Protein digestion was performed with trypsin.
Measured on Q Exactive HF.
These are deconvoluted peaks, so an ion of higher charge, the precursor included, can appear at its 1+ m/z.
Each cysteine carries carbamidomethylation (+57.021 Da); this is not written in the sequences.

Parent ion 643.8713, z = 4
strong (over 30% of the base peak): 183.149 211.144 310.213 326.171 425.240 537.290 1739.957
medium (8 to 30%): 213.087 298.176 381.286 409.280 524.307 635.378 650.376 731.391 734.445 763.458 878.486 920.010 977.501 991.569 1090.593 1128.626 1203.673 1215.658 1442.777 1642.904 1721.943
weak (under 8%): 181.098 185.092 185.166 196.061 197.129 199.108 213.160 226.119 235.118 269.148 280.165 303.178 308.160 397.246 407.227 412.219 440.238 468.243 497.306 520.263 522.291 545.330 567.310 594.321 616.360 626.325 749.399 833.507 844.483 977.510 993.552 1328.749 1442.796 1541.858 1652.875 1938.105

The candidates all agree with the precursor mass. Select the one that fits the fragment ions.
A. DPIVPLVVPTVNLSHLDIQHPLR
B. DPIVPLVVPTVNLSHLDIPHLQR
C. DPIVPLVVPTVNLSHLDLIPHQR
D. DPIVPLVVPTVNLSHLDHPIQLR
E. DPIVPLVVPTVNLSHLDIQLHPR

C, peptide DPIVPLVVPTVNLSHLDLIPHQR. Matched b and y ions stand at 20 for A, 21 for B, 24 for C, 19 for D and 20 for E.

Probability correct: 0.99
Fragment assignments: 303.18: y2, 440.24: y3, 537.29: y4, 269.15: y4 2+, 650.38: y5, 763.46: y6, 878.49: y7, 991.57: y8, 1128.63: y9, 1215.66: y10, 1328.75: y11, 1442.78: y12, 1541.86: y13, 1642.90: y14, 1739.96: y15, 920.01: y16 2+, 1938.11: y17, 213.09: b2, 326.17: b3, 425.24: b4, 522.29: b5, 635.38: b6, 734.45: b7, 833.51: b8, 520.26: y4-NH3, 1721.94: y15-H2O, 308.16: b3-H2O, 407.23: b4-H2O, 185.09: a2, 298.18: a3, 397.25: a4, 181.10: PT-H2O internal, 183.15: PI-CO internal, 185.17: IV-CO internal, 197.13: VP internal, 199.11: PT internal, 211.14: PI internal, 213.16: IV internal, 235.12: PH internal, 310.21: PIV internal, 409.28: VPLV internal, 412.22: PTVN internal